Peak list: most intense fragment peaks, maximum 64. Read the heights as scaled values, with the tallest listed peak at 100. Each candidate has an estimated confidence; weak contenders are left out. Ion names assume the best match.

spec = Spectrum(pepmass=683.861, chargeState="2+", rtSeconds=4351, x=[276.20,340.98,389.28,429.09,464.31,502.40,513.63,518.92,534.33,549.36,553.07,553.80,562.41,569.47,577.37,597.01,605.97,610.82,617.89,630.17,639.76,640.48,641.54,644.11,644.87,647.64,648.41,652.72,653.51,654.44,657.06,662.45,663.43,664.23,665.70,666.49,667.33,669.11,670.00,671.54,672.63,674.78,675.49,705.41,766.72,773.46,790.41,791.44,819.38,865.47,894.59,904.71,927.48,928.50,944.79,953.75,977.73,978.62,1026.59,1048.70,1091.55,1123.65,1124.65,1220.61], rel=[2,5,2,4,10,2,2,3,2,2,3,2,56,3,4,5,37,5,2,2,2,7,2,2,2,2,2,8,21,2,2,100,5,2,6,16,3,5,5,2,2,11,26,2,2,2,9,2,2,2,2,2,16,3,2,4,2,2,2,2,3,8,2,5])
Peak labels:
mz,ion
662.45,y(5)
562.41,y(9) 2+
605.97,y(10) 2+
927.48,y(7)
674.78,precursor-H2O 2+
464.31,y(7) 2+
790.41,y(6)
1123.65,y(9)
663.43,y(5) isotope
1220.61,b(10)
577.37,b(5)
1091.55,b(9)
928.50,y(7) isotope
1124.65,y(9) isotope
773.46,y(6)-NH3
502.40,y(4)
276.20,y(2)
791.44,y(6) isotope
Shortlist:
* [Carbamyl]-LSPVHQC[Carbamidomethyl]LLEK, probability 85%
Modifications: carbamylation on the N-terminus and carbamidomethylation on C7
Formula: C59H99N17O18S
Theoretical neutral mass: 1365.7075 Da
Explained intensity: 60%
From protein: Carbamoyl phosphate synthase pyrimidine-specific large chain (pyrAB, P25994)
Precursor neutral mass: 1365.707 Da

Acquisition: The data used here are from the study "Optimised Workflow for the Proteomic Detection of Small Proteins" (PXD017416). Sampled organism(s): Bacillus subtilis subsp. subtilis str. 168. Experimental condition: strain: 168 trp+; material: cells; extract: Lys-C digest; method: LTQ Orbitrap Elite, CID. Note that fragmentation was by CID. The fragment scans are low resolution (about ±0.5 m/z).